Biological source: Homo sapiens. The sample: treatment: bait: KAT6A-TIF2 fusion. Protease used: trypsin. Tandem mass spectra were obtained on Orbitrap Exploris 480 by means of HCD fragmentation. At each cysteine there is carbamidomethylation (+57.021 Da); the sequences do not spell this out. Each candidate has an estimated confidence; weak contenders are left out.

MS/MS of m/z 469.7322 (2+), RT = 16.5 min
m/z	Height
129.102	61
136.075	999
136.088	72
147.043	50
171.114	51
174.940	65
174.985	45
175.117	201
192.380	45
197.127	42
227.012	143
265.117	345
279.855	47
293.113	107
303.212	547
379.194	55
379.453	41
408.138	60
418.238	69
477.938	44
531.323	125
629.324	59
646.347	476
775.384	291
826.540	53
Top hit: YEDIDKR
Confidence: almost certain, 99%
PTMs: none; Theoretical neutral mass: 937.4505 Da; Precursor error: -0.7 ppm; Share of listed intensity explained: 81%; Cleavages seen: 6 of 6; From protein: Small ribosomal subunit protein mS22 (MRPS22, P82650); Precursor neutral mass: 937.450 Da; Termini: one end was not made by the enzyme
Assignments: 175.117 [y1], 303.212 [y2], 418.238 [y3], 531.323 [y4], 646.347 [y5], 775.384 [y6], 293.113 [b2], 408.138 [b3], 629.324 [y5-NH3], 379.194 [y6-H2O 2+], 265.117 [a2], 136.075 [imm. Y]